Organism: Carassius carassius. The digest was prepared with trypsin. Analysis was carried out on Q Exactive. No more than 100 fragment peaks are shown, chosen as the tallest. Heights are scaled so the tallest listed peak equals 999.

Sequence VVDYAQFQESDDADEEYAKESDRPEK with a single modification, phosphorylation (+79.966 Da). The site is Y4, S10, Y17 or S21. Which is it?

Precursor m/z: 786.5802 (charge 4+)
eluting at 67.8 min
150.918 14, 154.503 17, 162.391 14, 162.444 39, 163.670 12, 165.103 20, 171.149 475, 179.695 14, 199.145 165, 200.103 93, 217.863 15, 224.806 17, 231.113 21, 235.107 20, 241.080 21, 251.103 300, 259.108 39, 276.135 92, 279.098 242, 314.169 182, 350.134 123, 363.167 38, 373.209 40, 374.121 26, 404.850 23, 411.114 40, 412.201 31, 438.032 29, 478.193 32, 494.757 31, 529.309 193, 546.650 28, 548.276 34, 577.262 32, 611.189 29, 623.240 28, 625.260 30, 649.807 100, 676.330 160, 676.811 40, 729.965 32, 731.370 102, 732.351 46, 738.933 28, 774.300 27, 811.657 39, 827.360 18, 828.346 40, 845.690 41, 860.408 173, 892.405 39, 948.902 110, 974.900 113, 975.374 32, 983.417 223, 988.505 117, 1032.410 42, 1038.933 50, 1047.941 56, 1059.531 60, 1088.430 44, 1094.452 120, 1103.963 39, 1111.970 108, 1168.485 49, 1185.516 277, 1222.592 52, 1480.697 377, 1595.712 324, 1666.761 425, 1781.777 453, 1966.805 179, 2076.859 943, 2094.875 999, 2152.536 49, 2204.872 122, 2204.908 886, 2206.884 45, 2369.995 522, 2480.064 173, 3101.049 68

Agreement with b5 at 548.276, y19 3+ at 774.300 and y17 2+ at 1032.410 is found for S10 but not for Y4. Checked against y12 at 1480.697, y14 at 1666.761 and y15 at 1781.777: S10 fits, no fit for Y17. Take y12 at 1480.697, y14 at 1666.761 and y15 at 1781.777: this evidence fits S10 and not S21. It sits on S10: VVDYAQFQES[Phospho]DDADEEYAKESDRPEK.

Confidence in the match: 99%
Peak annotations: 373.209 y3, 529.309 y4, 731.370 y6, 860.408 y7, 988.505 y8, 494.757 y8 2+, 1059.531 y9, 1222.592 y10, 1480.697 y12, 1595.712 y13, 1666.761 y14, 1781.777 y15, 948.902 y16 2+, 1032.410 y17 2+, 774.300 y19 3+, 199.145 b2, 314.169 b3, 548.276 b5, 676.330 b6, 983.417 y17-H3PO4 2+, 2094.875 y18-H3PO4, 1047.941 y18-H3PO4 2+, 1088.430 y18-NH3 2+, 1111.970 y19-H3PO4 2+, 2369.995 y20-H3PO4, 1185.516 y20-H3PO4 2+, 171.149 a2, 200.103 internal AQ, 235.107 internal YA, 251.103 internal DY-CO, 276.135 internal QF, 279.098 internal DY, 350.134 internal DYA, 363.167 internal YAQ, 374.121 internal DEE, 478.193 internal DYAQ